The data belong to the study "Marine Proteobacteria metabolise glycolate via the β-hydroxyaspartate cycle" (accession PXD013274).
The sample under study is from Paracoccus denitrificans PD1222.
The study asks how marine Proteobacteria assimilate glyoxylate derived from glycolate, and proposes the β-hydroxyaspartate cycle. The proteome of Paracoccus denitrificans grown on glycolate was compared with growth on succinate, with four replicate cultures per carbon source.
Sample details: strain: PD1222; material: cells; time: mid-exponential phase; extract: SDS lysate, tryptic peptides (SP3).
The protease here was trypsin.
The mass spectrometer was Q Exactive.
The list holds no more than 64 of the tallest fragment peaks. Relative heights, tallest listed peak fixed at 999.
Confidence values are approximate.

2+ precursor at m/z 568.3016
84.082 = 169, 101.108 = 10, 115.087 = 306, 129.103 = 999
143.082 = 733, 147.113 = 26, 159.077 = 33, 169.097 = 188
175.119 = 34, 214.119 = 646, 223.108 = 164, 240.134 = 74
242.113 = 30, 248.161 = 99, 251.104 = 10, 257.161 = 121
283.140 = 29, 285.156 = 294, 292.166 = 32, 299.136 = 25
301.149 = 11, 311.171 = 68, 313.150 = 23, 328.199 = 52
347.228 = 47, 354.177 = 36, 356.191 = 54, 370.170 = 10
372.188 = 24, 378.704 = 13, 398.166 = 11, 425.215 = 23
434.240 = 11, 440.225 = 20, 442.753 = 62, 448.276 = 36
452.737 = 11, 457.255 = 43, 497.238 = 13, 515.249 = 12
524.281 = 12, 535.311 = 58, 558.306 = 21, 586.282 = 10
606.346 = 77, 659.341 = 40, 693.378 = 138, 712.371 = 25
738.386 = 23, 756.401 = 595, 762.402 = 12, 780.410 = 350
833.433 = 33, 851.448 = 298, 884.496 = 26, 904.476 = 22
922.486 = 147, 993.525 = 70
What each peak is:
147.113 → y1+
248.161 → y2+
347.228 → y3+
448.276 → y4+
535.311 → y5+
606.346 → y6+
693.378 → y7+
780.410 → y8+
851.448 → y9+
922.486 → y10+
993.525 → y11+
143.082 → b2+
214.119 → b3+
285.156 → b4+
356.191 → b5+
129.103 → y1-H2O+
762.402 → y8-H2O+
833.433 → y9-H2O+
904.476 → y10-H2O+
452.737 → y10-H2O++
425.215 → b6-H2O+
115.087 → a2+
257.161 → a4+
328.199 → a5+
159.077 → int(AS)
301.149 → int(AAAS)
84.082 → K-NH3 immonium
101.108 → K immonium
Proposed peptide: AAAAASSASTVTK
Probability: 99%
Mods: none
Elemental formula: C46H82N14O19
Calculated monoisotopic mass: 1134.5881 Da
Source protein: Phasin (Pden_0959, A1B0M6)
Measured neutral mass: 1134.589 Da
Order not fixed by the main ion series: none